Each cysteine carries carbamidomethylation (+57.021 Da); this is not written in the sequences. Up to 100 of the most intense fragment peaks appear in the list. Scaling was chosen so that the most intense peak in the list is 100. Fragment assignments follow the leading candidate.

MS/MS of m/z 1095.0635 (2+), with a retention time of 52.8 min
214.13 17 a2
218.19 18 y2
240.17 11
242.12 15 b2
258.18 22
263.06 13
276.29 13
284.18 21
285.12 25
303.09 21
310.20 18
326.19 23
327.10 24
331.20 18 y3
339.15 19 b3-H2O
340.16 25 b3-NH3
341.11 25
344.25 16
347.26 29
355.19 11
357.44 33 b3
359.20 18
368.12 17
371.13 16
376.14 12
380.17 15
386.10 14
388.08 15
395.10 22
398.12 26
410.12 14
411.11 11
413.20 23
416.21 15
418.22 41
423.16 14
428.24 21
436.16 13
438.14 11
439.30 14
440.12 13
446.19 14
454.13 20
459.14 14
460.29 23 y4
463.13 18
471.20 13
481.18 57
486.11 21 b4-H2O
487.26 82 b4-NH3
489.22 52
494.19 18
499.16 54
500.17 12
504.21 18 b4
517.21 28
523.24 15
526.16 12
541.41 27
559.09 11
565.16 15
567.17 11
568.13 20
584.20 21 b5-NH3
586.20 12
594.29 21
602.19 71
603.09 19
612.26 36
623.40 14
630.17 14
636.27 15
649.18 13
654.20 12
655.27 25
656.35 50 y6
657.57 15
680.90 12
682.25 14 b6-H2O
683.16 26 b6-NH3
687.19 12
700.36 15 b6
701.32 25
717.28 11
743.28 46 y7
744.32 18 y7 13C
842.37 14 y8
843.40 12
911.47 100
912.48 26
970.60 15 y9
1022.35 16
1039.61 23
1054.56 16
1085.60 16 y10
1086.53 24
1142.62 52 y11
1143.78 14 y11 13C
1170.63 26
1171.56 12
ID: QLDM[Oxidation]PVFSLGDQVSPVEIAK
Estimated confidence: confident
Calculated monoisotopic mass: 2188.1086 Da; Error: +1.8 ppm; Intensity explained: 27%; Backbone bonds with an ion: 13 of 19; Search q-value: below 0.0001; Protein match: Signal recognition particle protein (ffh, P37105); Precursor neutral mass: 2188.112 Da; Stretches of unproven order: Q1-L2, P5-V6, F7-L9, P15-V16, A19-K20

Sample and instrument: Origin (species): Bacillus subtilis subsp. subtilis NCIB 3610 = ATCC 6051 = DSM 10. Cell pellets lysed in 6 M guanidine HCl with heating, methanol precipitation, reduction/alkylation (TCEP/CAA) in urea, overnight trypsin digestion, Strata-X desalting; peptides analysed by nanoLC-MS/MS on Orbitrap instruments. Recorded for this sample: strain: NCIB 3610; material: pellicle biofilm cells; time: 28 h. Digestion enzyme: trypsin. Ions fragmented via HCD. Fragments were measured at unit resolution, so match them within 0.5 m/z.